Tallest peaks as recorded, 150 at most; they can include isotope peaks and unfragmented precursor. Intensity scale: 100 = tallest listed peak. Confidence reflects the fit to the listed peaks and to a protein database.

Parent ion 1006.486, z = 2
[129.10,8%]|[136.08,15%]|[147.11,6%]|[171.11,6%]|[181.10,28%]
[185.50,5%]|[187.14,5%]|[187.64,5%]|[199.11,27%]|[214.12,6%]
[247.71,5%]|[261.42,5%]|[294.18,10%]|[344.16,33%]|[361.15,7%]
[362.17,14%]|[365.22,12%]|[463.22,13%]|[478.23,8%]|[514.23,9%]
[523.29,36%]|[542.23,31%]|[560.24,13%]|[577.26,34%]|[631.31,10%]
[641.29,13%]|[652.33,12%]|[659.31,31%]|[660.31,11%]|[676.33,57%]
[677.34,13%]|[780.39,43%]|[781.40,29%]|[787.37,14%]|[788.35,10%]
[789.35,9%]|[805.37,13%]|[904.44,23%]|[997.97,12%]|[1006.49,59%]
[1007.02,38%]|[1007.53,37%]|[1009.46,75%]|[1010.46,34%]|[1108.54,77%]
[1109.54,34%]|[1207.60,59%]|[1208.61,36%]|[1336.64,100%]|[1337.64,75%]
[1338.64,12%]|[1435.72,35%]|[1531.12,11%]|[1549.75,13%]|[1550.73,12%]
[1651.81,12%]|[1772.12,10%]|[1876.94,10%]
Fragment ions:
* 147.11 = y1
* 294.18 = y2
* 365.22 = y3
* 523.29 = y5
* 652.33 = y6
* 780.39 = y8
* 1009.46 = y10
* 1108.54 = y11
* 1207.60 = y12
* 1336.64 = y13
* 1435.72 = y14
* 1549.75 = y15
* 199.11 = b2
* 362.17 = b3
* 463.22 = b4
* 577.26 = b5
* 676.33 = b6
* 805.37 = b7
* 904.44 = b8
* 129.10 = y1-H2O
* 181.10 = b2-H2O
* 344.16 = b3-H2O
* 560.24 = b5-NH3
* 659.31 = b6-NH3
* 787.37 = b7-H2O
* 788.35 = b7-NH3
* 171.11 = a2
* 997.97 = parent-NH3 2+
* 214.12 = int NV
* 478.23 = int YTNV
* 136.08 = imm(Y)
* 660.31 = b6-NH3 isotope
* 677.34 = b6 isotope
* 781.40 = y8 isotope
* 789.35 = b7-NH3 isotope
* 1010.46 = y10 isotope
* 1109.54 = y11 isotope
* 1337.64 = y13 isotope
* 1338.64 = y13 2nd isotope
Ranking: {"PTYTNVEVVNDGAESAAFK": "secure"}
Modifications: none; Elemental formula: C88H134N22O32; Monoisotopic mass: 2010.9535 Da; Cleavages seen: 14 of 18; From protein: Villin-like protein (VILL, O15195); Order taken from the database: P1-T2, N10-D11, G12-A13, S15-A16

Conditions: In terms of species, the sample is from Homo sapiens. Fragmentation = HCD.